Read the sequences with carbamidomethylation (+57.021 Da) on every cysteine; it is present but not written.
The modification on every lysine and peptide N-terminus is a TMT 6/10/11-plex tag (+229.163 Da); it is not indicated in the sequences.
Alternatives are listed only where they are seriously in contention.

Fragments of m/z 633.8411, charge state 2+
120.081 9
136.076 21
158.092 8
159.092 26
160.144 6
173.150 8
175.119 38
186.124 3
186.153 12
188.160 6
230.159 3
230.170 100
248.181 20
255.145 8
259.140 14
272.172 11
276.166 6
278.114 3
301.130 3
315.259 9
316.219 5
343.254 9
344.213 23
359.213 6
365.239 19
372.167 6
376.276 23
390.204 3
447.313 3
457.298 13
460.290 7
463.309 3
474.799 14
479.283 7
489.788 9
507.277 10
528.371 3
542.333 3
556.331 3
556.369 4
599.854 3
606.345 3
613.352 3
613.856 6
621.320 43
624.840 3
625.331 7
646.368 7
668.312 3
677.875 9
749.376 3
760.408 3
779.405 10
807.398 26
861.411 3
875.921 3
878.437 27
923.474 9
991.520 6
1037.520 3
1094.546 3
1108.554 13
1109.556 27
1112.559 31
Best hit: NYNWAITR (0.99)
Molecular formula: C55[13C]4H88N15[15N]O15; Error: -3.4 ppm; Bonds covered: 7 of 7; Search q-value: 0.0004; Taxon: Homo sapiens
Peak annotations: 136.076 -> imm(Y), 158.092 -> y1-NH3, 159.092 -> imm(W), 175.119 -> y1, 230.170 -> intact tag, 259.140 -> y2-NH3, 276.166 -> y2, 278.114 -> internal YN, 301.130 -> internal NW, 316.219 -> a1, 344.213 -> b1, 372.167 -> internal NWA, 460.290 -> y4, 479.283 -> a2, 507.277 -> b2, 621.320 -> b3, 624.840 -> precursor-H2O 2+, 625.331 -> precursor-NH3 2+, 646.368 -> y5, 760.408 -> y6, 779.405 -> a4, 807.398 -> b4, 861.411 -> b5-NH3, 878.437 -> b5, 923.474 -> y7, 991.520 -> b6

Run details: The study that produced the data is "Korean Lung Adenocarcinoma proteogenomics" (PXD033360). Sample: Homo sapiens. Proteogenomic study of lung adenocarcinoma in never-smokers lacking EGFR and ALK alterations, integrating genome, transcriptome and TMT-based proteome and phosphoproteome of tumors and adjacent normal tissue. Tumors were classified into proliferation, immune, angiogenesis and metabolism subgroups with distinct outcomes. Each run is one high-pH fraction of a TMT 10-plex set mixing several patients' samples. Conditions of this sample: material: lung tissue; clinical group: never-smoker lung adenocarcinoma without EGFR or ALK alteration; extract: tryptic peptides, high-pH reversed-phase fraction, global proteome; fraction: 5. The peptides result from digestion with trypsin. Spectra were recorded on Q Exactive using HCD fragmentation.